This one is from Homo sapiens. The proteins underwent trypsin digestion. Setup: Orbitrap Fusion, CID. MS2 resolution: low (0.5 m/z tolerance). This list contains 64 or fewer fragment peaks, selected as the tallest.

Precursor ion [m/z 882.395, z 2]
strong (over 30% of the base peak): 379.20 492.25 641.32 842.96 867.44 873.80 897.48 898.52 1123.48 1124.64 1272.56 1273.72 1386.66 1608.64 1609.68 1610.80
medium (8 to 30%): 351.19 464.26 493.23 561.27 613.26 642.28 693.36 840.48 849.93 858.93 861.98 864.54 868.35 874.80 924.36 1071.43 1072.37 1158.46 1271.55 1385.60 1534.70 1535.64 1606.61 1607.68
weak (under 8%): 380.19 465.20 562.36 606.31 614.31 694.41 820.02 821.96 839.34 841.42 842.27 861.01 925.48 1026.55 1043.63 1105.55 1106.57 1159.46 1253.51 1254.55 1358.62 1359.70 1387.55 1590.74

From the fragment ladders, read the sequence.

Given a precursor m/z of 882.395 and a charge of 2+, the neutral mass equals 1762.775 Da.

y-ion series, C-terminus onward, starting at 19.018 (water plus a proton):
y? 493.23: +474.21 = an unread stretch
y? 606.31: +113.08 = L/I
y? 693.36: +87.05 = S
y? 840.48: +147.12 = F
y? 897.48: +57.00 = G
y? 1026.55: +129.07 = E
y? 1123.48: +96.93 = P
y? 1272.56: +149.08 = C(+45.99)
y? 1385.60: +113.04 = L/I
From the last y ion to the whole peptide (MH+): 378.18 = C(+45.99) with the terminal +229.16

b ladder, starting at 1.007 for a proton, read from the N-terminus:
b1 379.20: +378.19 = C(+45.99) with the terminal +229.16
b2 492.25: +113.05 = L/I
b3 641.32: +149.07 = C(+45.99)
b5 867.44: +226.12 = possibly E + P, or L/I + L/I
b6 924.36: +56.92 = G
b7 1071.43: +147.07 = F
b8 1158.46: +87.03 = S
b9 1271.55: +113.09 = L/I
b10 1358.62: +87.07 = S
Subtracting water and the last b ion from MH+: 387.15 = an unread stretch

From these steps alone: [+229.1629]-C[+45.9877]LC[+45.9877]PEGFSLS[387.15]. Each L may be isoleucine.

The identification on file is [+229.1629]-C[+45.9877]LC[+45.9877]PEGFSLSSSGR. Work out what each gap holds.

Gap 387.15 -> SSGR (387.187)
Peptide mass: 1762.771 Da (calculated).

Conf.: 99%
Fragment assignments: 493.23 (y5), 606.31 (y6), 693.36 (y7), 840.48 (y8), 897.48 (y9), 1026.55 (y10), 1123.48 (y11), 1272.56 (y12), 1385.60 (y13), 379.20 (b1), 492.25 (b2), 641.32 (b3), 867.44 (b5), 924.36 (b6), 1071.43 (b7), 1158.46 (b8), 1271.55 (b9), 1358.62 (b10), 1105.55 (y11-H2O), 1106.57 (y11-NH3), 1254.55 (y12-H2O), 1253.51 (b9-H2O), 351.19 (a1), 464.26 (a2), 613.26 (a3), 839.34 (a5), 873.80 (p-H2O++), 380.19 (b1 iso1), 642.28 (b3 iso1), 694.41 (y7 iso1), 841.42 (y8 iso1), 868.35 (b5 iso1), 925.48 (b6 iso1), 1159.46 (b8 iso1), 1273.72 (y12 iso1)